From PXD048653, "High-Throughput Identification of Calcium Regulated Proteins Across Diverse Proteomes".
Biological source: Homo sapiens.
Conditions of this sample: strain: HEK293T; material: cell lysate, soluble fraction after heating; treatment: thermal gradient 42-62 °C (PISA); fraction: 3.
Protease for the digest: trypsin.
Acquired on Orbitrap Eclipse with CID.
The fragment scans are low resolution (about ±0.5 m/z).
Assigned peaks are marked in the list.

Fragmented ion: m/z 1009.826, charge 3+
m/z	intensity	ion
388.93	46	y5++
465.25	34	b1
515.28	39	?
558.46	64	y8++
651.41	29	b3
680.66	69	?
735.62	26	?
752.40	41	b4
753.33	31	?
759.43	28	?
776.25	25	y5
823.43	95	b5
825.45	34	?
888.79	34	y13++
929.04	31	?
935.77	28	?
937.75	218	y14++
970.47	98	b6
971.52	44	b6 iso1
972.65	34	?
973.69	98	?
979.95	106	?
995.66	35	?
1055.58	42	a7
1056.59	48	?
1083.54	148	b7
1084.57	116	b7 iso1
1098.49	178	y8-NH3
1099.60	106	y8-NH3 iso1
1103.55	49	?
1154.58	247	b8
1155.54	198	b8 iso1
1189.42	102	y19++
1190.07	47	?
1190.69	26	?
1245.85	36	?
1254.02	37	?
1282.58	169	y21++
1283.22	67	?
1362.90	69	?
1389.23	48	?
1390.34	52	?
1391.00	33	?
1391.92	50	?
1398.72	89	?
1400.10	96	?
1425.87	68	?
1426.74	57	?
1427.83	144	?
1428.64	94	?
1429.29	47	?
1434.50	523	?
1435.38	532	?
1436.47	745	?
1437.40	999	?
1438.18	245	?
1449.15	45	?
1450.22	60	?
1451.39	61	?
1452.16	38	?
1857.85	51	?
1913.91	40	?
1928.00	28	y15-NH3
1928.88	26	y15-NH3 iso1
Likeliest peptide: [TMTpro]-C[Carbamidomethyl]GETAFIAPQC[Carbamidomethyl]EMIPIEWVC[Carbamidomethyl]RR [0.99]
PTMs: a TMTpro tag on the N-terminus, carbamidomethylation on C1, carbamidomethylation on C11 and carbamidomethylation on C20; Chemical formula: C125[13C]7H208N34[15N]2O37S4; Intensity explained: 29%; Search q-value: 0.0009; Protein: Bifunctional phosphoribosylaminoimidazole carboxylase/phosphoribosylaminoimidazole succinocarboxamide synthetase (PAICS, P22234)